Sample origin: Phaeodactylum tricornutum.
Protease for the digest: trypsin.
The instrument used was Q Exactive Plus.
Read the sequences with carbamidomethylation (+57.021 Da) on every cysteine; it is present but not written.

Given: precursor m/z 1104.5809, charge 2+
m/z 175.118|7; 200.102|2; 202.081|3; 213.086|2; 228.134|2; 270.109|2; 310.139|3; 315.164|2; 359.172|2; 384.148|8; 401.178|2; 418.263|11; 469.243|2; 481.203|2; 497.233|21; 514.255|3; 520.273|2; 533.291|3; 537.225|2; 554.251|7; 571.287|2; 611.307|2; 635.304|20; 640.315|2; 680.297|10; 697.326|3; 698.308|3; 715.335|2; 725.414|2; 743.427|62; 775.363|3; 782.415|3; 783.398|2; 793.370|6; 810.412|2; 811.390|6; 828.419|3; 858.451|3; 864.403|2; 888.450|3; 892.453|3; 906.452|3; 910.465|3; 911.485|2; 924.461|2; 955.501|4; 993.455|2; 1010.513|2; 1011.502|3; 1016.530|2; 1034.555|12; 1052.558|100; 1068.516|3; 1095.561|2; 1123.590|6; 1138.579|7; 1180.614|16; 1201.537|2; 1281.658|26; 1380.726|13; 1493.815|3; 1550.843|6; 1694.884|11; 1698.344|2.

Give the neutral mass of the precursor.
Taking the proton mass 1.00728 off the m/z and then multiplying by 2 gives 2207.147 Da.

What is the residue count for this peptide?
23 residues.

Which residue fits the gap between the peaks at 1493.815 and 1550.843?
Taking the difference yields 57.028, in agreement with glycine (G), residue mass 57.021.

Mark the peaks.
b2 = 200.102 | int. SN = 202.081 | int. PD = 213.086 | int. NL = 228.134 | b3-NH3 = 270.109 | int. PPD = 310.139 | int. SNL = 315.164 | b4-NH3 = 384.148 | b4 = 401.178 | y4 = 418.263 | b5-NH3 = 497.233 | b5 = 514.255 | int. PPDPL = 520.273 | y5 = 533.291 | b6-NH3 = 554.251 | b6 = 571.287 | int. PPDPLD = 635.304 | b8-H2O = 697.326 | b8-NH3 = 698.308 | b8 = 715.335 | y7-H2O = 725.414 | y7 = 743.427 | b9-H2O = 810.412 | b9-NH3 = 811.390 | b9 = 828.419 | y8 = 858.451 | b10-NH3 = 910.465 | y9 = 955.501 | b11-H2O = 1010.513 | b11-NH3 = 1011.502 | y10-H2O = 1034.555 | y10 = 1052.558 | b12-NH3 = 1068.516 | p-H2O²⁺ = 1095.561 | y11 = 1123.590 | b13-H2O = 1138.579 | y12 = 1180.614 | y13 = 1281.658 | y14 = 1380.726 | y15 = 1493.815 | y16 = 1550.843 | y18 = 1694.884

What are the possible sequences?
QASNLGSGLVTGAPPDPLDGTIK
Confidence: 0.99